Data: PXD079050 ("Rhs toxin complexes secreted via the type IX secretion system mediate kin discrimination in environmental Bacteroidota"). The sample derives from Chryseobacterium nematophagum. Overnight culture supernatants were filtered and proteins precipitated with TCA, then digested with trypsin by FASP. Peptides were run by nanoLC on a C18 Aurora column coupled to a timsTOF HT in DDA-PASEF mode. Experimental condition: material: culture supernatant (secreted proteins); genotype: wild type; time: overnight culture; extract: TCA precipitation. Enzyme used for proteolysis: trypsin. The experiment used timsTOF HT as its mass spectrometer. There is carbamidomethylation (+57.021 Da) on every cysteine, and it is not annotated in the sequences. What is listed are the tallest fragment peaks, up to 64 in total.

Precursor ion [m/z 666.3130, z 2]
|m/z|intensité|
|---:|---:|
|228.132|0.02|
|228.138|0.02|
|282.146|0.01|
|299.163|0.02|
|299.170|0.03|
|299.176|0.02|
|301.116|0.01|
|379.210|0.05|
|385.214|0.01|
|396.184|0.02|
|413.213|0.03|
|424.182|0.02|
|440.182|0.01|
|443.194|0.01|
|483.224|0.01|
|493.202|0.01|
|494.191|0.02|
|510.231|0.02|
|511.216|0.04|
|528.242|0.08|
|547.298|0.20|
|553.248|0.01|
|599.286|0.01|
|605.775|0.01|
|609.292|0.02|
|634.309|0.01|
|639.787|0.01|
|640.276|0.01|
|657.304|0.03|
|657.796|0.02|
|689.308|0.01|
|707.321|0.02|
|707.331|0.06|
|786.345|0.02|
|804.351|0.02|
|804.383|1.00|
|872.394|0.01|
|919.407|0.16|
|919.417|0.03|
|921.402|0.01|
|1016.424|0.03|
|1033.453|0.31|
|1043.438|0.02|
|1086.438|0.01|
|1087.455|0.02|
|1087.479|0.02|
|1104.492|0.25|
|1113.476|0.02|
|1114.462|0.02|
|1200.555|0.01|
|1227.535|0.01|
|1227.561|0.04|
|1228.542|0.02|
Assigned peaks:
y3 379.210
y5 547.298
y6 707.331
y7 804.383
y8 919.407
y9 1033.453
y10 1104.492
y11²⁺ 609.292
b2 228.132
b3 299.170
b4 413.213
b5 528.242
y9-NH3 1016.424
y10-NH3 1087.455
y11-NH3 1200.555
b3-NH3 282.146
b4-NH3 396.184
b5-H2O 510.231
b5-NH3 511.216
precursor-H2O²⁺ 657.304
precursor-NH3²⁺ 657.796
AND internal 301.116
Interpretation: NLANDPCPAGFR (99%)
Chemical formula: C56H86N18O18S | Calculated mass: 1330.6088 Da | Precursor mass error: +2.0 ppm | Matched intensity: 83% | Cleavages seen: 8 of 11 | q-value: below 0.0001 | Neutral mass: 1330.611 Da